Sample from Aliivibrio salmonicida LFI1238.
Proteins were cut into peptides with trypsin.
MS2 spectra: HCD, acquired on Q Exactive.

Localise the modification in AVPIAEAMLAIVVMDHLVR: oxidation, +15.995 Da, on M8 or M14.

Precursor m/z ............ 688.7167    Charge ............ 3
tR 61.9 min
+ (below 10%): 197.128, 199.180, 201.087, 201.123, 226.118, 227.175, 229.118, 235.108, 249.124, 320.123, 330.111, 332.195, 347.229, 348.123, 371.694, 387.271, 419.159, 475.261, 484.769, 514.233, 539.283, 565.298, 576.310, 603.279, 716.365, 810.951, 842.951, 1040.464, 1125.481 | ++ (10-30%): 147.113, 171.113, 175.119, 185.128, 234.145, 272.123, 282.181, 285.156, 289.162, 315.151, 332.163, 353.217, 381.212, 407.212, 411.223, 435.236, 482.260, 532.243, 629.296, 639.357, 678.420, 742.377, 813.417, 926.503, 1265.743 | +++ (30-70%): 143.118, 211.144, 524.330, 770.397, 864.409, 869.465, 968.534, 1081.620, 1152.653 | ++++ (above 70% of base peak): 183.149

On the basis of y(7) at 869.465, y(8) at 968.534 and y(9) at 1081.620, the site that fits is M8, not M14. M8 is the modified position, so the peptide reads AVPIAEAM[Oxidation]LAIVVMDHLVR.

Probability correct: 0.99
Assignments:
  143.118 a(2)
  171.113 b(2)
  175.119 y(1)
  272.123 int AEA
  282.181 int PIA
  330.111 int EAM[Oxidation]-H2O
  332.163 int AM[Oxidation]L
  348.123 int EAM[Oxidation]
  387.271 y(3)
  411.223 int PIAE
  419.159 int AEAM[Oxidation]
  435.236 y(7)²⁺
  482.260 int PIAEA
  484.769 y(8)²⁺
  524.330 y(4)
  629.296 int PIAEAM[Oxidation]
  639.357 y(5)
  770.397 y(6)
  869.465 y(7)
  968.534 y(8)
  1081.620 y(9)
  1152.653 y(10)
  1265.743 y(11)
Likely interfering peptide: GDFITFNLLDSDFTTAQR, charge 3, m/z 687.67; its peaks: b(3) 320.123, y(4) 475.261, y(5) 576.310, y(9) 1040.464